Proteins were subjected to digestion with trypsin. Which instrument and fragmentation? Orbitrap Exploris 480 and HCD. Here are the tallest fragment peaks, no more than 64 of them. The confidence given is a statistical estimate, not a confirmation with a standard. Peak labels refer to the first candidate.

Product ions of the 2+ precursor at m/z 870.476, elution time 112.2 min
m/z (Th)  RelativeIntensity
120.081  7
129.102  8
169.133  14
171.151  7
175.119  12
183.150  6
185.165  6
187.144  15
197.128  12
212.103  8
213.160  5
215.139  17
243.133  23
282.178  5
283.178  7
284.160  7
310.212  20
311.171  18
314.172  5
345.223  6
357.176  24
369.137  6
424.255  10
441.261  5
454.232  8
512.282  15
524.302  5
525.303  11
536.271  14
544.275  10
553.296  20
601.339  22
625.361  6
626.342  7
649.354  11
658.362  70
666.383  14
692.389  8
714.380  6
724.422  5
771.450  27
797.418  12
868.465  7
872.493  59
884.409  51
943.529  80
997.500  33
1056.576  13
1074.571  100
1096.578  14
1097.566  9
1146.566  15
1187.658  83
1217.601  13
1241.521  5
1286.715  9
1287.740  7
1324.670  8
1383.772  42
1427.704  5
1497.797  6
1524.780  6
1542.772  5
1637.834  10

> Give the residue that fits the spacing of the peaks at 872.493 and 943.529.
The gap comes to 71.036. The residue that fits is alanine (A), residue mass 71.037.

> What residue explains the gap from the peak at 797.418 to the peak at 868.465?
The separation is 71.047, consistent with alanine (A) at residue mass 71.037.

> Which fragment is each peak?
m/z 169.133: PV-CO internal
m/z 175.119: y1
m/z 185.165: VL-CO internal
m/z 197.128: PV internal
m/z 212.103: NP internal
m/z 213.160: VL internal
m/z 215.139: a2
m/z 243.133: b2
m/z 310.212: PVL internal
m/z 311.171: NPV internal
m/z 345.223: y3
m/z 357.176: b3
m/z 424.255: NPVL internal
m/z 454.232: b4
m/z 525.303: a5
m/z 536.271: b5-NH3
m/z 553.296: b5
m/z 601.339: y6
m/z 649.354: b6-NH3
m/z 658.362: y7
m/z 666.383: b6
m/z 692.389: y14(2+)
m/z 771.450: y8
m/z 797.418: b7
m/z 868.465: b8
m/z 872.493: y9
m/z 943.529: y10
m/z 1074.571: y11
m/z 1187.658: y12
m/z 1286.715: y13
m/z 1383.772: y14
m/z 1497.797: y15

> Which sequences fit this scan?
#1 LENPVLMATIGGAQGLR, probability 0.99
Apparently also in the isolation window: VVDPLAGSYYVESLTK/2 at m/z 870.96, with b3 314.172, y10 1146.566, y11 1217.601, y14 1542.772